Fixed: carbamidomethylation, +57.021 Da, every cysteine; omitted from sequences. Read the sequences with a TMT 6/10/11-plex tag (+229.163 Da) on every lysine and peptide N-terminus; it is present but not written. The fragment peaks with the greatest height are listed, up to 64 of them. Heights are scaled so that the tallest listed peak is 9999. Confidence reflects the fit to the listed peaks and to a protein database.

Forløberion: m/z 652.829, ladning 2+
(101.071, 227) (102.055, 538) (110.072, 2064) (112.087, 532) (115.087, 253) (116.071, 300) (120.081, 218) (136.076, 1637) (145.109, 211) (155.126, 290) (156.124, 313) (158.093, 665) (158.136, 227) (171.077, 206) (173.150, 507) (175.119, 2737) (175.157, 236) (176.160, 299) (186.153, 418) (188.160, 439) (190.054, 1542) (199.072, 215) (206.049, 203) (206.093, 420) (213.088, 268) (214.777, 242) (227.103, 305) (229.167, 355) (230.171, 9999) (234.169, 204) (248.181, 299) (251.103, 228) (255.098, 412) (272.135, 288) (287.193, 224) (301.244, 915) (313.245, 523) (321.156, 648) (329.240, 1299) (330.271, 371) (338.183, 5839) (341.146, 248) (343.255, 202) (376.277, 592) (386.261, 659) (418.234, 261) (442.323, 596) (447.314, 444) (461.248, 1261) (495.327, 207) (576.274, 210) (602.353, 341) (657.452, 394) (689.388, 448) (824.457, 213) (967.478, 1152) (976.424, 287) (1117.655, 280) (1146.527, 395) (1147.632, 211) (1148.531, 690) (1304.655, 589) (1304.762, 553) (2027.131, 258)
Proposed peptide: VLCSYDYR
Chance of being right: 0.99
Mods: only the fixed ones
Formula: C55[13C]4H90N13[15N]O17S
Calculated mass: 1303.6434 Da
Explained intensity: 58%
Residues the ladder does not order: Y5-D6
Interpreted peaks:
(101.071, 227)(unknown) (102.055, 538)(unknown) (110.072, 2064)(unknown) (112.087, 532)(imm R-17) (115.087, 253)(unknown) (116.071, 300)(unknown) (120.081, 218)(unknown) (136.076, 1637)(imm Y) (145.109, 211)(unknown) (155.126, 290)(unknown) (156.124, 313)(unknown) (158.093, 665)(y1-17) (158.136, 227)(unknown) (171.077, 206)(unknown) (173.150, 507)(unknown) (175.119, 2737)(y1) (175.157, 236)(unknown) (176.160, 299)(unknown) (186.153, 418)(unknown) (188.160, 439)(unknown) (190.054, 1542)(unknown) (199.072, 215)(unknown) (206.049, 203)(unknown) (206.093, 420)(unknown) (213.088, 268)(unknown) (214.777, 242)(unknown) (227.103, 305)(unknown) (229.167, 355)(unknown) (230.171, 9999)(whole tag) (234.169, 204)(unknown) (248.181, 299)(unknown) (251.103, 228)(unknown) (255.098, 412)(unknown) (272.135, 288)(unknown) (287.193, 224)(unknown) (301.244, 915)(a1) (313.245, 523)(unknown) (321.156, 648)(y2-17) (329.240, 1299)(b1) (330.271, 371)(unknown) (338.183, 5839)(y2) (341.146, 248)(unknown) (343.255, 202)(unknown) (376.277, 592)(unknown) (386.261, 659)(unknown) (418.234, 261)(unknown) (442.323, 596)(b2) (447.314, 444)(unknown) (461.248, 1261)(unknown) (495.327, 207)(unknown) (576.274, 210)(unknown) (602.353, 341)(b3) (657.452, 394)(unknown) (689.388, 448)(b4) (824.457, 213)(unknown) (967.478, 1152)(b6) (976.424, 287)(y7) (1117.655, 280)(unknown) (1146.527, 395)(unknown) (1147.632, 211)(unknown) (1148.531, 690)(unknown) (1304.655, 589)(prec) (1304.762, 553)(unknown) (2027.131, 258)(unknown)

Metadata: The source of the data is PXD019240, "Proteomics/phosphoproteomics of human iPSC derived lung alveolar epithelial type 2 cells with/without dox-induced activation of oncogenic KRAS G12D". The specimen is from Homo sapiens. Sample conditions: strain: iPSC line with NKX2-1 GFP and SFTPC tdTomato reporters; material: iPSC-derived alveolar epithelial type 2 cells; genotype: doxycycline-inducible KRAS G12D in AAVS1; extract: whole proteome; tmt mix: doxycycline vs vehicle. Digested with trypsin. MS/MS acquired on Q Exactive HF-X. Charge deconvolution was applied to those fragments whose charge was readable.